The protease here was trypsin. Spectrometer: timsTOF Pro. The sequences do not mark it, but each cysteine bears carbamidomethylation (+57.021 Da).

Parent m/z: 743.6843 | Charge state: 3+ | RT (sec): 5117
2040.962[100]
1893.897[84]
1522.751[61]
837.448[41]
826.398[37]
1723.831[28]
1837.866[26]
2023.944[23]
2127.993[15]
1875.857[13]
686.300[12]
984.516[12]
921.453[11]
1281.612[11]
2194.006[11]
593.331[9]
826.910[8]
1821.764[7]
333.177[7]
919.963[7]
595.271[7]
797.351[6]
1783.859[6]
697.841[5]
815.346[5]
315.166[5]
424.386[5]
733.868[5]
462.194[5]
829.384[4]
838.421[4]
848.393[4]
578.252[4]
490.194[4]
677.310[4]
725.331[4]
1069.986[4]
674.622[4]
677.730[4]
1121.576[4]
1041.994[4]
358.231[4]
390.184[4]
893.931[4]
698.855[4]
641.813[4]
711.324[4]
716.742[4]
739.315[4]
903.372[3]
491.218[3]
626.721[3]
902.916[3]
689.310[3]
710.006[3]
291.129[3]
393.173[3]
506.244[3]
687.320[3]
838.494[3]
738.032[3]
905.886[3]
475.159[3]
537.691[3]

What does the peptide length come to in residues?
20 residues in total.

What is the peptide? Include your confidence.
1. TSFGNAEGALCHFPFLFEGK (99%)

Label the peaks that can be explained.
y3+ at 333.177, y5+ at 593.331, y7+ at 837.448, y8+ at 984.516, y9+ at 1121.576, y10+ at 1281.612, y11++ at 697.841, y13+ at 1522.751, y14++ at 826.398, y17+ at 1893.897, y18+ at 2040.962, y19+ at 2127.993, y19+++ at 710.006, b4+ at 393.173, b6+ at 578.252, y3-H2O+ at 315.166, y18-NH3+ at 2023.944, b5-NH3+ at 490.194